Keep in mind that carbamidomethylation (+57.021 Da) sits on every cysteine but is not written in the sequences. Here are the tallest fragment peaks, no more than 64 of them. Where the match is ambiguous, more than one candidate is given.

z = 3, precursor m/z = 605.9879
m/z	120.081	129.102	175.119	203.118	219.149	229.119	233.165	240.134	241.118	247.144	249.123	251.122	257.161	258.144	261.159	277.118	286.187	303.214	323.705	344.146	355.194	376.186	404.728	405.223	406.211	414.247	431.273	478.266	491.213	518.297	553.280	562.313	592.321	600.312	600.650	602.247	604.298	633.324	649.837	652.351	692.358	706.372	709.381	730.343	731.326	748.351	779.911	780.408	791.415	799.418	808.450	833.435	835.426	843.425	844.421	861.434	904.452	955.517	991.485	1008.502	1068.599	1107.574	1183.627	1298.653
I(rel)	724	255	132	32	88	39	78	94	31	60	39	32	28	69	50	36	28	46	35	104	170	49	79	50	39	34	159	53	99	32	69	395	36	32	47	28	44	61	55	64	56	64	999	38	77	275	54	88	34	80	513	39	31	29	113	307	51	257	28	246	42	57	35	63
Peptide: KEFLDDLFVFMQKR (near certain, 99%)
PTMs: none
Calculated monoisotopic mass: 1814.9389 Da
Mass error: +1.6 ppm
Share of listed intensity explained: 89%
Protein: AT-rich interactive domain-containing protein 3B (ARID3B, Q8IVW6)
Protein positions: 219-232
Species: Homo sapiens
Residues whose order the peaks leave open: none
Matched peaks: 120.081 is imm. F | 175.119 is y1+ | 219.149 is int. FV-CO | 229.119 is int. LD | 233.165 is int. FL-CO | 240.134 is b2-H2O+ | 241.118 is b2-NH3+ | 247.144 is int. FV | 249.123 is int. EF-CO | 257.161 is int. QK | 258.144 is b2+ | 261.159 is int. FL | 277.118 is int. EF | 286.187 is y2-NH3+ | 303.214 is y2+ | 344.146 is int. LDD | 355.194 is y5++ | 376.186 is int. FLD | 404.728 is y6++ | 414.247 is y3-NH3+ | 431.273 is y3+ | 478.266 is y7++ | 491.213 is int. FLDD | 518.297 is b4+ | 562.313 is y4+ | 592.321 is y9++ | 600.312 is parent-NH3+++ | 600.650 is parent-NH3+++ isotope | 633.324 is b5+ | 649.837 is y10++ | 692.358 is y5-NH3+ | 706.372 is y11++ | 709.381 is y5+ | 730.343 is b6-H2O+ | 731.326 is b6-NH3+ | 748.351 is b6+ | 779.911 is y12++ | 780.408 is y12++ isotope | 808.450 is y6+ | 833.435 is a7+ | 835.426 is y13-H2O++ | 843.425 is b7-H2O+ | 844.421 is y13++ | 861.434 is b7+ | 955.517 is y7+ | 991.485 is b8-NH3+ | 1008.502 is b8+ | 1068.599 is y8+ | 1107.574 is b9+ | 1183.627 is y9+ | 1298.653 is y10+

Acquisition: The analysed material came from Homo sapiens. Protease: trypsin. Fragmentation mode: HCD.